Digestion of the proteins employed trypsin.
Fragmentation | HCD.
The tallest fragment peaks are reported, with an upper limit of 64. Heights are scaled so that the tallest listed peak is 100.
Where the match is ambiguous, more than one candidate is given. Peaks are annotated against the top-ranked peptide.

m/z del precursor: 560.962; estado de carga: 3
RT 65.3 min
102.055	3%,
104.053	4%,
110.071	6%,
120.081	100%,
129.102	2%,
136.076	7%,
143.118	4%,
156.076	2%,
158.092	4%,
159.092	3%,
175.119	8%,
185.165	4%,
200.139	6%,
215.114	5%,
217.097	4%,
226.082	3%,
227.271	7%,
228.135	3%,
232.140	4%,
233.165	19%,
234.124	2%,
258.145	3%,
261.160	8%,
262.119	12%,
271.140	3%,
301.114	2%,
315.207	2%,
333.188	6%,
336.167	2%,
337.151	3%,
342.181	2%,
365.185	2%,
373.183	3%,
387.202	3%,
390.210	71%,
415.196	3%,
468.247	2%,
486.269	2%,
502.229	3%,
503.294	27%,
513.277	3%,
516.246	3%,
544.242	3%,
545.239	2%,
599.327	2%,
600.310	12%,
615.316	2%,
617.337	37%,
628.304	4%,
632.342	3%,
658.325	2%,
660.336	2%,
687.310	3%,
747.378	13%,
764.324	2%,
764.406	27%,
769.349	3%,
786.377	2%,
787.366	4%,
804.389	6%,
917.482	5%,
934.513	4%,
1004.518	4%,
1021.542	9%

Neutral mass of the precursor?
1679.864 Da, from (m/z − 1.00728) × 3.

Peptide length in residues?
Its length is 16 residues.

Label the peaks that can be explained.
{"y1+ +R": 175.119, "y2+ +G": 232.140, "y3+ +T": 333.188, "y5+ +LG": 503.294, "y6+ +N": 617.337, "y7+ +F": 764.406, "y9+ +GI": 934.513, "y10+ +S": 1021.542, "b2+ +FL": 261.160, "b6+": 660.336, "b8+ +SG": 804.389, "b9+ +I": 917.482, "y1-NH3+": 158.092, "y2-NH3+": 215.114, "y4-NH3+": 373.183, "y5-NH3+": 486.269, "y6-H2O+": 599.327, "y6-NH3+": 600.310, "y10-NH3+": 1004.518, "b5-NH3+": 544.242, "b8-H2O+": 786.377, "b8-NH3+": 787.366, "a2+": 233.165, "a6+": 632.342, "int. NL-CO": 200.139, "int. NL": 228.135, "int. FN-CO": 234.124, "int. SGI": 258.145, "int. FN": 262.119, "int. NGV": 271.140, "int. ENG": 301.114, "imm E": 102.055, "imm F": 120.081}

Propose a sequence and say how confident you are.
1. FLENGVSGIFNLGTGR, 99%

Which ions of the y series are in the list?
y1, y2, y3, y5, y6, y7, y9 and y10.

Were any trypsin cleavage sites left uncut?
None present.